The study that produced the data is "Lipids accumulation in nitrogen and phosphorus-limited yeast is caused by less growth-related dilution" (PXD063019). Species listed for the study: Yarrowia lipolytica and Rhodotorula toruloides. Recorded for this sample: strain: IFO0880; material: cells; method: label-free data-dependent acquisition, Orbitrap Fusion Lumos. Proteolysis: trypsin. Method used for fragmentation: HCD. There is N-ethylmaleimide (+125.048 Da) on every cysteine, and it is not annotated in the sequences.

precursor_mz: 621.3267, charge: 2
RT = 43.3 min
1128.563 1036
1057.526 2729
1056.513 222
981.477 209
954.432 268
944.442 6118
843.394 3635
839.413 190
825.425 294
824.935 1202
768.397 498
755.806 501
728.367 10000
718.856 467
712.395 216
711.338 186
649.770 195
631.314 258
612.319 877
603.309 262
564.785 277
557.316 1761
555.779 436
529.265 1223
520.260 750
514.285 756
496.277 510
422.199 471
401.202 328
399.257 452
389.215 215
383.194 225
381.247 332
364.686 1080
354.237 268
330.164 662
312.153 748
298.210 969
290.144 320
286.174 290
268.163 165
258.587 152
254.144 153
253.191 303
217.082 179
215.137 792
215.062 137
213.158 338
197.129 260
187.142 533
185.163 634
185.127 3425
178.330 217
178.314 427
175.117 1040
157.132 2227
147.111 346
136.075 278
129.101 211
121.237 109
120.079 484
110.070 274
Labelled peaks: y1 +R 175.117 | y2 +D 290.144 | y3 +V 389.215 | y5 +NQ 631.314 | y6 +P 728.367 | y6^2+ 364.686 | y7 +D 843.394 | y7^2+ 422.199 | y8 +T 944.442 | y9 +L 1057.526 | y9^2+ 529.265 | y10 +A 1128.563 | y10^2+ 564.785 | b2 +LA 185.127 | b3 +L 298.210 | b4 +T 399.257 | b5 +D 514.285 | y6-NH3 711.338 | y9-H2O^2+ 520.260 | y10-H2O^2+ 555.779 | b4-H2O 381.247 | b5-H2O 496.277 | a2 157.132 | precursor-H2O^2+ 612.319 | internal LT-CO 187.142 | internal LT-H2O 197.129 | internal LT 215.137 | internal TD 217.082 | internal ALT-H2O 268.163 | internal ALT 286.174 | internal LTD-H2O 312.153 | internal LTD 330.164 | internal ALTD 401.202
Assignment: LALTDPNQVDR
P(correct): 0.99
PTMs: none
Calculated mass: 1240.6412 Da
Matched intensity: 80%
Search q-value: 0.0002